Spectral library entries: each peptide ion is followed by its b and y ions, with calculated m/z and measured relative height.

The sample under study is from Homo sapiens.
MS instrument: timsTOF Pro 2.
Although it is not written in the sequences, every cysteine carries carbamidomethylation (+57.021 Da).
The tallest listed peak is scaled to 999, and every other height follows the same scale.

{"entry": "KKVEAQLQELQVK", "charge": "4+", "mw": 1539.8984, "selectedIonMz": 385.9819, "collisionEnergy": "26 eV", "peak_list": [[257.197, 748, "b2"], [278.676, 999, "b5++"], [356.266, 443, "b3"], [374.240, 457, "y3"], [463.277, 556, "b8++"], [485.308, 840, "b4"], [487.324, 800, "y4"], [556.345, 814, "b5"], [584.340, 516, "b10++"], [616.366, 370, "y5"], [684.404, 847, "b6"], [744.425, 351, "y6"], [797.488, 437, "b7"], [925.547, 311, "b8"]]}

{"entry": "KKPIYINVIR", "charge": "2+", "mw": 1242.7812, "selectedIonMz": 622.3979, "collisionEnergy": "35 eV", "peak_list": [[257.197, 247, "b2"], [467.334, 169, "b4"], [501.314, 190, "y4"], [614.398, 321, "y5"], [630.397, 112, "b5"], [743.481, 278, "b6"], [777.462, 756, "y6"], [890.546, 365, "y7"], [987.599, 999, "y8"], [1069.677, 134, "b9"], [1115.693, 156, "y9"]]}

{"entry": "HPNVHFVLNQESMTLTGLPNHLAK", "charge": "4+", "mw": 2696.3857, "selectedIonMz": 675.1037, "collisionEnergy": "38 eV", "peak_list": [[293.148, 710, "b5++"], [340.198, 434, "y6++"], [349.162, 484, "b3"], [366.682, 782, "b6++"], [396.740, 312, "y7++"], [416.217, 515, "b7++"], [425.251, 104, "y8++"], [448.230, 353, "b4"], [468.293, 479, "y4"], [472.759, 524, "b8++"], [529.780, 303, "b9++"], [582.336, 384, "y5"], [585.289, 949, "b5"], [593.809, 565, "b10++"], [658.331, 411, "b11++"], [679.389, 999, "y6"], [701.847, 642, "b12++"], [732.358, 303, "b6"], [756.398, 325, "y14++"], [792.473, 249, "y7"], [817.891, 515, "b14++"], [820.427, 452, "y15++"], [831.426, 416, "b7"], [849.494, 682, "y8"], [874.433, 705, "b15++"], [933.991, 212, "y17++"], [944.510, 534, "b8"], [950.542, 638, "y9"], [1058.553, 316, "b9"], [1063.626, 303, "y10"], [1164.674, 172, "y11"], [1175.123, 41, "y21++"], [1186.612, 353, "b10"], [1295.714, 258, "y12"]]}

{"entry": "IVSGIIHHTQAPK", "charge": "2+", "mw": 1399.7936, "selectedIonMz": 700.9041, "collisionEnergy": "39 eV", "peak_list": [[315.203, 595, "y3"], [357.213, 999, "b4"], [544.309, 256, "y5"], [681.368, 488, "y6"], [818.427, 226, "y7"], [931.511, 523, "y8"], [1101.616, 523, "y10"], [1188.648, 565, "y11"], [1287.717, 131, "y12"]]}

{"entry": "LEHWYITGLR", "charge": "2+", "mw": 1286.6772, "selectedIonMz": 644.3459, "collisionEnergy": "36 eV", "peak_list": [[380.193, 405, "b3"], [446.272, 815, "y4"], [559.356, 877, "y5"], [566.272, 423, "b4"], [722.420, 999, "y6"], [729.336, 435, "b5"], [842.420, 496, "b6"], [908.499, 779, "y7"], [943.467, 533, "b7"], [1000.489, 502, "b8"], [1045.558, 313, "y8"], [1113.573, 282, "b9"], [1174.600, 257, "y9"]]}

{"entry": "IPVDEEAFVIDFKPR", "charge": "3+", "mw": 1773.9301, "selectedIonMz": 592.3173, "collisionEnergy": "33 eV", "peak_list": [[388.227, 463, "y6++"], [547.335, 384, "y4"], [662.362, 819, "y5"], [752.390, 559, "b13++"], [754.362, 429, "b7"], [775.446, 999, "y6"], [782.904, 310, "y13++"], [800.917, 672, "b14++"], [831.430, 689, "y14++"], [874.515, 531, "y7"], [901.430, 209, "b8"], [1021.583, 440, "y8"], [1092.620, 277, "y9"]]}

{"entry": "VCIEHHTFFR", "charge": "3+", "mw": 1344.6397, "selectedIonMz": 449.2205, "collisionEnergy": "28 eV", "peak_list": [[260.106, 206, "b2"], [322.187, 237, "y2"], [354.185, 445, "y5++"], [422.714, 250, "y6++"], [469.256, 229, "y3"], [487.236, 572, "y7++"], [502.233, 100, "b4"], [543.778, 253, "y8++"], [570.303, 909, "y4"], [623.793, 788, "y9++"], [639.292, 132, "b5"], [707.362, 999, "y5"], [844.421, 398, "y6"], [973.464, 538, "y7"], [1086.548, 153, "y8"]]}

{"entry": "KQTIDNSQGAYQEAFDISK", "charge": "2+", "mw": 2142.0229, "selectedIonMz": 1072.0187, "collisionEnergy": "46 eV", "peak_list": [[462.256, 825, "y4"], [471.293, 811, "b4"], [586.320, 984, "b5"], [609.324, 927, "y5"], [680.361, 782, "y6"], [787.394, 984, "b7"], [915.453, 956, "b8"], [1043.512, 912, "b10"], [1100.526, 536, "y9"], [1228.584, 999, "y11"], [1534.713, 695, "b14"]]}

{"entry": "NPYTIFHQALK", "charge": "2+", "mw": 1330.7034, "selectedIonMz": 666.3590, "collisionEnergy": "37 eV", "peak_list": [[212.103, 98, "b2"], [260.197, 152, "y2"], [331.234, 101, "y3"], [375.166, 136, "b3"], [459.293, 196, "y4"], [476.214, 131, "b4"], [589.298, 98, "b5"], [596.352, 247, "y5"], [736.366, 112, "b6"], [743.420, 999, "y6"], [856.504, 212, "y7"], [957.552, 262, "y8"], [1072.521, 145, "b9"], [1120.615, 175, "y9"], [1185.605, 68, "b10"]]}

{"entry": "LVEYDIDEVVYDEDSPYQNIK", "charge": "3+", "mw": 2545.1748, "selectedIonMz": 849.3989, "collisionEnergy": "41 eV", "peak_list": [[260.197, 275, "y2"], [342.202, 470, "b3"], [374.240, 254, "y3"], [381.711, 545, "y6++"], [425.227, 832, "y7++"], [502.298, 486, "y4"], [505.266, 308, "b4"], [604.775, 513, "y10++"], [620.293, 745, "b5"], [665.362, 783, "y5"], [686.307, 70, "y11++"], [733.377, 448, "b6"], [735.841, 437, "y12++"], [762.414, 346, "y6"], [785.375, 254, "y13++"], [848.404, 356, "b7"], [849.446, 999, "y7"], [849.896, 567, "y14++"], [964.473, 243, "y8"], [977.446, 486, "b8"], [1021.465, 594, "y17++"], [1076.515, 470, "b9"], [1093.516, 324, "y9"], [1175.583, 346, "b10"], [1208.543, 475, "y10"], [1371.606, 108, "y11"], [1470.675, 157, "y12"]]}

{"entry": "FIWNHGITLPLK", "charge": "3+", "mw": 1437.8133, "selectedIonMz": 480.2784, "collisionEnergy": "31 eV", "peak_list": [[260.197, 744, "y2"], [357.250, 829, "y3"], [439.777, 575, "y8++"], [447.239, 310, "b3"], [470.334, 490, "y4"], [496.798, 669, "y9++"], [561.282, 435, "b4"], [571.381, 495, "y5"], [589.838, 370, "y10++"], [646.380, 609, "y11++"], [684.465, 664, "y6"], [698.341, 435, "b5"], [741.487, 824, "y7"], [755.362, 455, "b6"], [868.446, 230, "b7"], [878.546, 999, "y8"], [969.494, 250, "b8"], [992.589, 245, "y9"], [1178.668, 405, "y10"]]}